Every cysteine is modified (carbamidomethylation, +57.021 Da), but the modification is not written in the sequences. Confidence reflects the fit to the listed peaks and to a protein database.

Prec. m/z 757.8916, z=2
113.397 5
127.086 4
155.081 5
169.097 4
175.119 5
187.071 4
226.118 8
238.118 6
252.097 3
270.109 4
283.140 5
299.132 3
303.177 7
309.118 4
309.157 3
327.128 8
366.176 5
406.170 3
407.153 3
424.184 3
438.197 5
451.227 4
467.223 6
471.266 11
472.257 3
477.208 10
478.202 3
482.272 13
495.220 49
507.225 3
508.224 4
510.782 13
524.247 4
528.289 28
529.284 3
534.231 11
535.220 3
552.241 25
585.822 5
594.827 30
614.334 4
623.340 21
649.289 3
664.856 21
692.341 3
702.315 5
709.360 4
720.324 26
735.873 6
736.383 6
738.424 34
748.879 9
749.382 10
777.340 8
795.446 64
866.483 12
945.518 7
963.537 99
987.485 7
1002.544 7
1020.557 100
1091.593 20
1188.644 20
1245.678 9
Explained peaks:
y1 +R: 175.119
y3 +GA: 303.177
y5 +PA: 471.266
y6 +G: 528.289
y8 +PI: 738.424
y9 +G: 795.446
y10 +A: 866.483
y11 +P: 963.537
y11^2: 482.272
y12 +G: 1020.557
y12^2: 510.782
y13 +A: 1091.593
y14 +P: 1188.644
y14^2: 594.827
y15 +G: 1245.678
y15^2: 623.340
y16^2 +T(-18.01): 664.856
b2 +GE: 187.071
b3 +T(-18.01): 270.109
b4 +G: 327.128
b5 +P: 424.184
b6 +A: 495.220
b7 +G: 552.241
b8 +P: 649.289
b9 +A: 720.324
b12 +GPI: 987.485
b3-H2O: 252.097
b4-H2O: 309.118
b5-H2O: 406.170
b6-H2O: 477.208
b7-H2O: 534.231
b9-H2O: 702.315
a4: 299.132
a6: 467.223
a7: 524.247
precursor-H2O^2: 748.879
precursor-NH3^2: 749.382
int. GP-CO: 127.086
int. GP: 155.081
int. PA: 169.097
int. GPA: 226.118
int. T(-18.01)GP: 238.118
int. GPAG: 283.140
int. T(-18.01)GPA: 309.157
int. PAGPAG: 451.227
Candidates:
#1 GET(-18.01)GPAGPAGPIGPAGAR: 0.90
Modifications: dehydration on T3
Elemental formula: C65H103N21O21
Mass error: +3.2 ppm
Bonds covered: 13 of 17
Protein's organism: Rattus norvegicus
Measured neutral mass: 1513.769 Da

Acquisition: Taxon: Rattus norvegicus. Proteolysis was carried out with trypsin. The fragmentation method was HCD, and the measurements were made on Orbitrap Fusion.